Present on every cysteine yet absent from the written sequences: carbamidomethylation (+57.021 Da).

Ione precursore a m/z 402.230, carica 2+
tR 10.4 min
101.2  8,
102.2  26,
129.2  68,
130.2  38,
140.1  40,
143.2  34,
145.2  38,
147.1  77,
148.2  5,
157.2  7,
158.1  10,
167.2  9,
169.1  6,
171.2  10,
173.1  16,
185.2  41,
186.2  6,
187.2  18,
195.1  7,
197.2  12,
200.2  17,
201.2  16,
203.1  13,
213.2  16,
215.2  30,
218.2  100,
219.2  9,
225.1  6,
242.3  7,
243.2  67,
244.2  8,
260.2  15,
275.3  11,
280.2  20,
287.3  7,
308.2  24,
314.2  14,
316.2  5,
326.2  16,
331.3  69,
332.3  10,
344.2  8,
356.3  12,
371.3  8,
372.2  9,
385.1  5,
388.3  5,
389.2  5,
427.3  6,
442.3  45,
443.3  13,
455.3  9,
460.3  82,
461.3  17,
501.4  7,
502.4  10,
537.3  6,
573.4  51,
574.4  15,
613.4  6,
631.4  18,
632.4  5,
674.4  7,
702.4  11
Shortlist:
* ETLEIAK: uncertain, 40%
* ETLELAK: uncertain, 40%
* TIEEIAK: outside chance, 15%
Precursor neutral mass: 802.445 Da
Ion assignments (best match): 102.2: a1 | 129.2: y1-18 | 147.1: y1 | 200.2: y2-18 | 203.1: a2 | 213.2: b2-18 | 218.2: y2 | 287.3: y5^2 | 316.2: a3 | 326.2: b3-18 | 331.3: y3 | 344.2: b3 | 455.3: b4-18 | 460.3: y4 | 461.3: y4 13C | 573.4: y5 | 574.4: y5 13C | 674.4: y6

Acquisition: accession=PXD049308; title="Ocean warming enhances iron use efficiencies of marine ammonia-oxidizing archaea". Sample species: Nitrosopumilus maritimus SCM1. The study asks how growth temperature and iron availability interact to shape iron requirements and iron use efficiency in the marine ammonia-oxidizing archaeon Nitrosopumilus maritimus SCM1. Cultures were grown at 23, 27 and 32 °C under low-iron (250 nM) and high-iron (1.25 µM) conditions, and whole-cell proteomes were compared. Conditions of this sample: strain: SCM1; material: whole cells; medium: trace metal clean medium with 1 mM ammonia. The protease here was trypsin. Measurements were performed with Orbitrap Fusion as the instrument. Low-resolution MS/MS; allow 0.5 m/z on fragment masses.